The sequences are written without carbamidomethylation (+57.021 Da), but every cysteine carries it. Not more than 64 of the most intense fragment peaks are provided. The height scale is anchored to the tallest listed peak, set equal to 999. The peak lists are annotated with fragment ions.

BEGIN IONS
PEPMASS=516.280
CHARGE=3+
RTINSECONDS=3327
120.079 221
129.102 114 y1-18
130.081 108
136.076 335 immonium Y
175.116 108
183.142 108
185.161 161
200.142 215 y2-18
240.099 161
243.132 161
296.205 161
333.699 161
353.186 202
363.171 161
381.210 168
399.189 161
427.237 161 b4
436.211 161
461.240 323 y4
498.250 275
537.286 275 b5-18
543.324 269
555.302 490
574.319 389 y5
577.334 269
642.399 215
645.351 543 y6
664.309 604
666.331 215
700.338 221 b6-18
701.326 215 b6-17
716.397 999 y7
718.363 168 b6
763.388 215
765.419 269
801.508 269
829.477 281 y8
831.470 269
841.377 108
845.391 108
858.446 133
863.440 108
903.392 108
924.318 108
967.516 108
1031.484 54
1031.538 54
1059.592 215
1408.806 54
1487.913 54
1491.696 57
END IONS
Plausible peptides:
- QAVQQYLAAIDQAK - highly likely
Formula: C68H111N19O22
Calculated monoisotopic mass: 1545.8151 Da
Backbone bonds with an ion: 6 of 13
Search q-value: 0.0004
Measured neutral mass: 1545.818 Da
Order taken from the database: Q1-Q4, Q5-Y6, D11-K14

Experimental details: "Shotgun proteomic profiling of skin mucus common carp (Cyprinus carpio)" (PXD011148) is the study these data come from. Sample from Cyprinus carpio. Conditions of this sample: material: skin mucus; treatment: Ichthyophthirius multifiliis exposure by cohabitation; time: 1 day post-exposure; group: exposed 1 day. Proteolytic enzyme: trypsin. Measured on TripleTOF 5600.